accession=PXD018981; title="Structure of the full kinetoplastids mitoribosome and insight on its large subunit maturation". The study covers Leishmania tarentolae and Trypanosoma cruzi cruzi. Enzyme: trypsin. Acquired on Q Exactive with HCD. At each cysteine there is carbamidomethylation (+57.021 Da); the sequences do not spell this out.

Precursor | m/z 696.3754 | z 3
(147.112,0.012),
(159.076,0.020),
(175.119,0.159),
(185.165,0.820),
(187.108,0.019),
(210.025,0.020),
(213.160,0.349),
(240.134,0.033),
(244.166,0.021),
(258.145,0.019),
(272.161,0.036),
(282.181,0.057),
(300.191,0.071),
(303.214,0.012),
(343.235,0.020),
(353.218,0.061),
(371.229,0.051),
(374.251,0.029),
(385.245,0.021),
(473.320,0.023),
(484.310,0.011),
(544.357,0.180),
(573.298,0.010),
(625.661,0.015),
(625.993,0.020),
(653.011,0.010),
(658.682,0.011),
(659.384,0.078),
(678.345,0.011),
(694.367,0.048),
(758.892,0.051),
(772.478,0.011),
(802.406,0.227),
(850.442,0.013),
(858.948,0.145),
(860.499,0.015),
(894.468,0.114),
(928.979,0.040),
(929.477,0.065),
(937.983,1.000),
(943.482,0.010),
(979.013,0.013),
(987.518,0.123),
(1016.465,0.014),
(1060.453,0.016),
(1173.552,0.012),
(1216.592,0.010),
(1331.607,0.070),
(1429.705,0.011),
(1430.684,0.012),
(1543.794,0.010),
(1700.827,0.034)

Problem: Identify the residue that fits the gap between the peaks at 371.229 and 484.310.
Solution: Between the peaks lies a gap of 113.081, matching leucine or isoleucine (L/I), for which the residue mass is 113.084.

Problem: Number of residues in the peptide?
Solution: Number of residues: 19.

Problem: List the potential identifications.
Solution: IVSALSENREESIDAVAKR (very high)

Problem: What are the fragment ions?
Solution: 937.983 (y17++), 185.165 (a2), 213.160 (b2), 802.406 (y14++), 544.357 (y5), 175.119 (y1), 858.948 (y15++), 987.518 (y18++), 894.468 (y16++), 659.384 (y6), 300.191 (b3), 929.477 (y17-NH3++), 353.218 (b4-H2O), 282.181 (b3-H2O), 758.892 (y13++), 371.229 (b4), 694.367 (y12++), 928.979 (y17-H2O++), 272.161 (internal-SAL), 240.134 (internal-VSA-H2O), 374.251 (y3), 473.320 (y4), 343.235 (a4), 159.076 (internal-SA), 625.993 (y17+++ isotope), 187.108 (internal-VS), 258.145 (internal-VSA), 625.661 (y17+++), 850.442 (y15-NH3++), 979.013 (y18-NH3++), 303.214 (y2), 484.310 (b5), 658.682 (y18+++)